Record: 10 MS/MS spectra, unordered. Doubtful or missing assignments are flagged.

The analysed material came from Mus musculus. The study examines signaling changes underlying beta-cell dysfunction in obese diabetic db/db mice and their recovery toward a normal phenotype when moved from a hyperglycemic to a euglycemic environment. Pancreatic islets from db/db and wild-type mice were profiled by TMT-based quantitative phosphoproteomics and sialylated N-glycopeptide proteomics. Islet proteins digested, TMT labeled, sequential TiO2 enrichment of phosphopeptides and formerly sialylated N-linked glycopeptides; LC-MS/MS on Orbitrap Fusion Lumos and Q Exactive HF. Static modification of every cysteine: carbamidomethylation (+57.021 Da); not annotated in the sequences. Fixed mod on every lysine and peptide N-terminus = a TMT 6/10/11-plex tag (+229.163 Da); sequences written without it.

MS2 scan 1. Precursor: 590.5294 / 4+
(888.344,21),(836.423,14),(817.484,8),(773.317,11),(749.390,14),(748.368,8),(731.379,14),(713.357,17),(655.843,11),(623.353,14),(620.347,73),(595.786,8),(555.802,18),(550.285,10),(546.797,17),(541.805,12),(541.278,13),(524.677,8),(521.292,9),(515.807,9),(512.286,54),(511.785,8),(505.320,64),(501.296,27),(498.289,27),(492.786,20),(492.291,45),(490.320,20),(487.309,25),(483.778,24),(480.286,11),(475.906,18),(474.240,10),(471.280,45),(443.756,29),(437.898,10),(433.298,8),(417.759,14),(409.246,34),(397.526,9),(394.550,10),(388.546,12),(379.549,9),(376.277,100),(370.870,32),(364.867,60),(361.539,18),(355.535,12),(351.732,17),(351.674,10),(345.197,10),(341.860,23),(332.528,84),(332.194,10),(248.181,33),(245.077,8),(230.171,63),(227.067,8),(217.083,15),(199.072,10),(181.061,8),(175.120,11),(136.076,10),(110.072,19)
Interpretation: KDDS(ph)HSAEDSEDEK
How sure: 90%
Alternatives: KDDSHS(ph)AEDSEDEK (prob. 10%)
Mass error: +2.2 ppm; Cleavages seen: 7 of 13; Protein match: Nuclear ubiquitous casein and cyclin-dependent kinase substrate 1 (Nucks1, Q80XU3); Residues: 70-83; Species: Mus musculus; Residues the ladder does not order: K1-D2, S4-D9
Fragment assignments (best match): 376.28 [y(1)], 620.35 [y(3)], 505.32 [y(2)], 230.17 [intact tag], 512.29 [b(5)-98^2], 409.25 [b(3)^2], 443.76 [b(4)-98^2], 487.31 [y(2)-18], 110.07 [immonium H], 555.80 [b(6)-98^2], 351.73 [b(2)^2], 713.36 [b(9)-98^2], 749.39 [y(4)], 731.38 [y(4)-18], 836.42 [y(5)], 655.84 [b(8)-98^2], 595.79 [b(6)-18^2], 817.48 [b(3)]

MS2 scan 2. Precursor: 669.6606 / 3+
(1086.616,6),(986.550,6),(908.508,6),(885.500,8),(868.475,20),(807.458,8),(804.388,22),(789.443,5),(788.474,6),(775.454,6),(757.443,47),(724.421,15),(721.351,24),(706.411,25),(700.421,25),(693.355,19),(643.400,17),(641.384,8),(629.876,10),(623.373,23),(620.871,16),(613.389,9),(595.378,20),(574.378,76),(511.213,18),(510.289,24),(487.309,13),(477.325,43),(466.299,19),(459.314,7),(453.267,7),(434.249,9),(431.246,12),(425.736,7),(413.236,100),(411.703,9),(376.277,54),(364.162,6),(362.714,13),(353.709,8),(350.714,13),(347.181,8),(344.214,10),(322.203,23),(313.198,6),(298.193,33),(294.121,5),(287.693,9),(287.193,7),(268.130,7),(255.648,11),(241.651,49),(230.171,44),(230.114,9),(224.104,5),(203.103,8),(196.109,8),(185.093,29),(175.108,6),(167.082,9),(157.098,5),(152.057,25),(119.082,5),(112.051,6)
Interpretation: GGS(ph)PLTTTQGGS(ph)PTK
How sure: 99%
Alternatives: n/a
Mass error: +3.5 ppm; Cleavages seen: 7 of 14; Protein match: Catenin delta-2 (Ctnnd2, O35927); Residues: 262-276; Species: Mus musculus; Residues the ladder does not order: P4-L5, T6-S12
Fragment assignments: 413.24 [b(3)-98], 574.38 [y(3)], 376.28 [y(1)], 757.44 [y(6)-98], 230.17 [intact tag], 477.33 [y(2)], 185.09 [int TT-18], 700.42 [y(5)-98], 510.29 [b(4)-98], 721.35 [b(5)], 322.20 [y(4)-98^2], 623.37 [b(5)-98], 804.39 [b(6)-18], 693.36 [a(5)], 511.21 [b(3)], 643.40 [y(4)-98], 724.42 [b(6)-98], 350.71 [y(5)-98^2], 344.21 [b(2)], 230.11 [int TQ], 287.69 [y(3)^2], 885.50 [y(7)-98], 203.10 [int TT], 459.31 [y(2)-18], 287.19 [b(1)], 175.11 [int TT-28], 986.55 [y(8)-98]

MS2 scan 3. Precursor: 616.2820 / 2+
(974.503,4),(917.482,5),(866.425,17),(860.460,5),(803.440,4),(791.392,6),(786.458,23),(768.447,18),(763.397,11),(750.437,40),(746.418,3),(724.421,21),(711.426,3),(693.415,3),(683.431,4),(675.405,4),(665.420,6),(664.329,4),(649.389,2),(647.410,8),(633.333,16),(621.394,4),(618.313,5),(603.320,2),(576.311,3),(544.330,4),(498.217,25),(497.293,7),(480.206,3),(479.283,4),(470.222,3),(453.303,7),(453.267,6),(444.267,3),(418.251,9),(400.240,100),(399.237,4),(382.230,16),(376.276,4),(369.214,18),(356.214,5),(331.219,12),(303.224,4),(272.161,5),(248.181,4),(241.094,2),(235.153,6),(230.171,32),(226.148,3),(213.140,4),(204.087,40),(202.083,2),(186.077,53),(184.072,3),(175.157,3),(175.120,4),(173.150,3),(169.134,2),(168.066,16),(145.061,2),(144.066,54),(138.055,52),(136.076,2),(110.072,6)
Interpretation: TS(ph)PPVS(ph)VR
How sure: 90%
Alternatives: n/a
Mass error: -9.7 ppm; Cleavages seen: 4 of 7; Protein match: Syntaphilin (Snph, Q80U23); Residues: 19-26; Species: Mus musculus; Residues the ladder does not order: P3-V5, S6-V7
Fragment assignments: 400.24 [b(2)-98], 230.17 [intact tag], 498.22 [b(2)], 331.22 [b(1)], 763.40 [a(5)], 497.29 [b(3)-98], 791.39 [b(5)], 303.22 [a(1)], 175.12 [y(1)], 470.22 [a(2)], 693.42 [b(5)-98], 480.21 [b(2)-18]

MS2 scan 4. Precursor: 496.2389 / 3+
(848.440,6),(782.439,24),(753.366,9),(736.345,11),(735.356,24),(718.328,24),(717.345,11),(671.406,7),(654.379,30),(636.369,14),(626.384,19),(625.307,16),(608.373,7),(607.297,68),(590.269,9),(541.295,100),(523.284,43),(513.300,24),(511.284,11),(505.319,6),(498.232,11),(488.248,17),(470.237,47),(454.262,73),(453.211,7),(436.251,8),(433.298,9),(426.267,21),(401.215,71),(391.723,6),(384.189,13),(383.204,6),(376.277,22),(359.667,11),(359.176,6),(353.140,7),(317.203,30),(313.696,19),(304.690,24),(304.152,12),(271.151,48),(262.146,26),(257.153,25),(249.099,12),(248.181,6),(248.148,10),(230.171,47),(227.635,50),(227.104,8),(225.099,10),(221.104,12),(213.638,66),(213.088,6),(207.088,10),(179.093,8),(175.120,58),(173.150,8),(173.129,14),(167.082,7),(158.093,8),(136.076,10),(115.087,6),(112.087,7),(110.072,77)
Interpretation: SHSYERRS(ph)R
How sure: 80%
Alternatives: SHSY(ph)ERRSR (prob. 5%); other (prob. 15%)
Fragment assignments (best match): 541.30 [b(3)], 110.07 [immonium H], 454.26 [b(2)], 175.12 [y(1)], 227.64 [b(2)^2], 271.15 [b(3)^2], 230.17 [intact tag], 523.28 [b(3)-18], 317.20 [b(1)], 262.15 [b(3)-18^2], 513.30 [a(3)], 426.27 [a(2)], 207.09 [int HS-18], 225.10 [int HS], 136.08 [immonium Y], 436.25 [b(2)-18], 158.09 [y(1)-17], 112.09 [immonium R-17]

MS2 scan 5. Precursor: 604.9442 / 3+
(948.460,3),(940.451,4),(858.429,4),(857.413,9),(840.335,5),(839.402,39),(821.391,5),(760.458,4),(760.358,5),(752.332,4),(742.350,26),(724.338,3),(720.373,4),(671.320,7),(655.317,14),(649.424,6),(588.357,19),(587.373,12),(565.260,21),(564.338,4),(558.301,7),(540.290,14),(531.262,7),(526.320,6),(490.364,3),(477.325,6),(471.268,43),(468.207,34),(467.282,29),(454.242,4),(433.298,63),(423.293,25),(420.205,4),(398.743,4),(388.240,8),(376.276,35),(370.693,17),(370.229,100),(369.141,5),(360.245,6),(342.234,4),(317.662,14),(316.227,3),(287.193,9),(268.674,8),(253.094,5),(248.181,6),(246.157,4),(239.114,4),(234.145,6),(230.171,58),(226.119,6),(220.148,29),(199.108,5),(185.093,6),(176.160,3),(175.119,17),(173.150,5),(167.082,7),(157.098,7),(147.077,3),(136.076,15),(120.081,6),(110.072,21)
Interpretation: GT(ph)PPLTPSDS(ph)PQAR
How sure: 85%
Alternatives: GT(ph)PPLT(ph)PSDSPQAR (prob. 5%); GT(ph)PPLTPS(ph)DSPQAR (prob. 5%)
Mass error: +2.7 ppm; Cleavages seen: 6 of 13; Protein match: Zinc finger CCHC domain-containing protein 8 (Zcchc8, Q9CYA6); Residues: 494-507; Species: Mus musculus; Residues the ladder does not order: P4-S10, P11-Q12
Fragment assignments (best match): 370.23 [b(2)-98], 230.17 [intact tag], 471.27 [y(4)], 839.40 [y(8)-98], 468.21 [b(2)], 467.28 [b(3)-98], 742.35 [y(7)-98], 565.26 [b(3)], 175.12 [y(1)], 540.29 [y(5)-98], 655.32 [y(6)-98], 287.19 [b(1)], 157.10 [int PS-28], 167.08 [int PS-18], 185.09 [int PS], 226.12 [int PQ], 199.11 [int TP], 940.45 [y(9)-98], 246.16 [y(2)], 420.21 [y(8)-98^2], 454.24 [y(4)-17], 858.43 [b(6)-18], 564.34 [b(4)-98]

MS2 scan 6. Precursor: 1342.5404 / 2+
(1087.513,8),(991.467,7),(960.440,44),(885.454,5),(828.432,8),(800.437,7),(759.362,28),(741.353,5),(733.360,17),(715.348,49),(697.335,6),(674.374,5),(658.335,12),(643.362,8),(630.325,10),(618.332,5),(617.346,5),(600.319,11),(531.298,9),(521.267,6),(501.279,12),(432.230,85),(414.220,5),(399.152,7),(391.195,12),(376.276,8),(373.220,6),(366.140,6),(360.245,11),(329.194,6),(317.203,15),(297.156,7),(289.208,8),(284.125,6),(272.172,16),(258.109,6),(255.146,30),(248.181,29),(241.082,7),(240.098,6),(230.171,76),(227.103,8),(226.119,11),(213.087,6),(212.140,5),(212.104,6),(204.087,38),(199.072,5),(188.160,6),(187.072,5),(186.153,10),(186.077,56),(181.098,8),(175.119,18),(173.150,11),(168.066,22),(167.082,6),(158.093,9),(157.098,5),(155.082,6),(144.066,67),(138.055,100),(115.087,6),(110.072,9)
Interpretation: SDVSDIGS(ph)DNCS(ph)LADEEQTPR
How sure: 80%
Alternatives: SDVS(ph)DIGSDNCS(ph)LADEEQTPR (prob. 15%); SDVS(ph)DIGS(ph)DNCSLADEEQTPR (prob. 5%)
Protein match: Brefeldin A-inhibited guanine nucleotide-exchange protein 3 (Arfgef3, Q3UGY8); Residues: 621-641; Species: Mus musculus
Fragment assignments (best match): 432.23 [b(2)], 230.17 [intact tag], 715.35 [b(5)-18], 255.15 [y(2)-17], 759.36 [y(6)], 175.12 [y(1)], 733.36 [b(5)], 272.17 [y(2)], 317.20 [b(1)], 501.28 [y(4)], 600.32 [b(4)-18], 630.33 [y(5)], 158.09 [y(1)-17], 531.30 [b(3)], 289.21 [a(1)], 1087.51 [b(9)-98], 828.43 [b(6)-18], 373.22 [y(3)], 741.35 [y(6)-18], 885.45 [b(7)-18], 618.33 [b(4)], 414.22 [b(2)-18]

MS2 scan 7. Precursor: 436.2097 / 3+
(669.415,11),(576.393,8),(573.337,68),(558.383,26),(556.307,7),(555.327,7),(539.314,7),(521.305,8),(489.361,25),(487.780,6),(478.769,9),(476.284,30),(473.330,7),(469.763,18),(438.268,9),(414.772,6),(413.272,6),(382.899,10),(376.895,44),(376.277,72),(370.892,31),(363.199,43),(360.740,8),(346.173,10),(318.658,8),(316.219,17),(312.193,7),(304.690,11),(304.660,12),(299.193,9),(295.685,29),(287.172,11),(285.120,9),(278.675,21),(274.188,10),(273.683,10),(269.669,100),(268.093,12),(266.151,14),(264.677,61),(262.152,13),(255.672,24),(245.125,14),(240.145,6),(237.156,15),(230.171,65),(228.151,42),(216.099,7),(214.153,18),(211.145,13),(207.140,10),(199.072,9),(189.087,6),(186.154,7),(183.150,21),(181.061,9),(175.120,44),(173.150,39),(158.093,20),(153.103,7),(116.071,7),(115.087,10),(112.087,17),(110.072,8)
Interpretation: unassigned

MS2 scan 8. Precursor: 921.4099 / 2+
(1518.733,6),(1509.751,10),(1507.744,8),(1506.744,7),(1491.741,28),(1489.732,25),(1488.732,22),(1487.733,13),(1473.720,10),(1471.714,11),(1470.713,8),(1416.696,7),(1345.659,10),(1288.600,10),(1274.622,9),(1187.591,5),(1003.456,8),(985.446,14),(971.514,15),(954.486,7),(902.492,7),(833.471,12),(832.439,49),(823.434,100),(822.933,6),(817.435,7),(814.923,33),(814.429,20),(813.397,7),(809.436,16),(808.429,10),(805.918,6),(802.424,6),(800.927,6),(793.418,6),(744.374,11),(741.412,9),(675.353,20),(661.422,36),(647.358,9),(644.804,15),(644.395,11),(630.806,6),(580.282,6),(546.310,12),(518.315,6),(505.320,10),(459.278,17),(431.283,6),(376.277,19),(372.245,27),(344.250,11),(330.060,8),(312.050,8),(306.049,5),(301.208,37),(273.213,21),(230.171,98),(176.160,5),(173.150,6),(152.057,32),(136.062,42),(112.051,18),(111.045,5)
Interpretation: AASSES(ph)S(ph)GDREK
How sure: 98%
Alternatives: n/a
Mass error: +2.3 ppm; Cleavages seen: 9 of 11; Protein match: Splicing factor 3B subunit 2 (Sf3b2, Q3UJB0); Residues: 324-335; Species: Mus musculus; Residues the ladder does not order: G8-D9
Fragment assignments: 230.17 [intact tag], 301.21 [b(1)], 661.42 [y(3)], 372.25 [b(2)], 273.21 [a(1)], 675.35 [b(5)], 376.28 [y(1)], 459.28 [b(3)], 833.47 [y(5)], 546.31 [b(4)], 344.25 [a(2)], 644.40 [y(3)-17], 744.37 [b(6)-98], 505.32 [y(2)], 647.36 [a(5)], 902.49 [y(6)-98], 518.32 [a(4)], 431.28 [a(3)]

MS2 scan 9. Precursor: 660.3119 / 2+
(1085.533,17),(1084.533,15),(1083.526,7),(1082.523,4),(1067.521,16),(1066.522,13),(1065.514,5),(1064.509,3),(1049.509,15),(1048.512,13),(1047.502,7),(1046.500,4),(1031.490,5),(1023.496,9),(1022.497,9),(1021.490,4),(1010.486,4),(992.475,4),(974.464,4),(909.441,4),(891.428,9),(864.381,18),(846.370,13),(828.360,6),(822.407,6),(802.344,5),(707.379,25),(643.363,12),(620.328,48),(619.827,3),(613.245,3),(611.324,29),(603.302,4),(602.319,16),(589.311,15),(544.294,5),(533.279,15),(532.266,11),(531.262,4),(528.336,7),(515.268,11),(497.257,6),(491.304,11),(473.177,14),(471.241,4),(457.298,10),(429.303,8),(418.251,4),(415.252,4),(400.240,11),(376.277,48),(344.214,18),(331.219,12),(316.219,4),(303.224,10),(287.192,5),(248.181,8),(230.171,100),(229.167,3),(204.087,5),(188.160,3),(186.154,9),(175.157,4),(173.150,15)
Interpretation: TS(ph)DSEDK
How sure: 90%
Alternatives: TSDS(ph)EDK (prob. 5%)
Mass error: +2.5 ppm; Cleavages seen: 5 of 6; Protein match: DENN domain-containing protein 4C (Dennd4c, A6H8H2); Residues: 1212-1218; Species: Mus musculus; Residues the ladder does not order: S4-E5
Fragment assignments (best match): 230.17 [intact tag], 376.28 [y(1)], 611.32 [precursor-98^2], 707.38 [y(4)], 846.37 [b(6)-98], 331.22 [b(1)], 400.24 [b(2)-98], 515.27 [b(3)-98], 491.30 [y(2)], 303.22 [a(1)], 891.43 [y(6)-98], 822.41 [y(5)], 613.25 [b(3)]

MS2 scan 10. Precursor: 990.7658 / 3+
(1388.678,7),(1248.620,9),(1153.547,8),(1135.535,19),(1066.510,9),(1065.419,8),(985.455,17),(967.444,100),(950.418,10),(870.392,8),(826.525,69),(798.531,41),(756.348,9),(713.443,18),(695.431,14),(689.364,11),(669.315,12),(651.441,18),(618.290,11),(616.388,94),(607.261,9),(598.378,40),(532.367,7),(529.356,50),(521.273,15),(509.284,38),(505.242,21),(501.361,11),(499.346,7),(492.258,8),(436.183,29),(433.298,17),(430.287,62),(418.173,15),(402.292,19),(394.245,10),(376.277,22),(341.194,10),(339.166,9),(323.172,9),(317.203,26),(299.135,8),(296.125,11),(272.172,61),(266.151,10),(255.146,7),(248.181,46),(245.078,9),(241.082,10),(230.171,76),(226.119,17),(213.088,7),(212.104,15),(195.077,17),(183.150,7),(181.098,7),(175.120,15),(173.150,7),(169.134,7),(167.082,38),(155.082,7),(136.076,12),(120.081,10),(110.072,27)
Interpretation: SLVSPIPS(ph)PT(ph)GT(ph)ISVPNSCPAS(ph)PR
How sure: 40%
Alternatives: SLVSPIPS(ph)PTGT(ph)IS(ph)VPNSCPAS(ph)PR (prob. 35%); SLVSPIPS(ph)PT(ph)GTIS(ph)VPNSCPAS(ph)PR (prob. 25%)
Protein match: Forkhead box protein K1 (Foxk1, P42128); Residues: 222-245; Species: Mus musculus
Fragment assignments (best match): 967.44 [y(9)-98], 616.39 [b(4)], 230.17 [intact tag], 826.53 [b(6)], 430.29 [b(2)], 272.17 [y(2)], 529.36 [b(3)], 798.53 [a(6)], 598.38 [b(4)-18], 509.28 [y(5)-98], 317.20 [b(1)], 402.29 [a(2)], 713.44 [b(5)], 175.12 [y(1)], 212.10 [int PN], 695.43 [b(5)-18], 669.32 [y(6)-98], 501.36 [a(3)], 341.19 [y(3)-98], 1066.51 [y(10)-98], 607.26 [y(5)], 756.35 [y(7)-98], 870.39 [y(8)-98], 1153.55 [y(11)-98], 1065.42 [y(9)], 299.14 [int PNS], 255.15 [y(2)-17]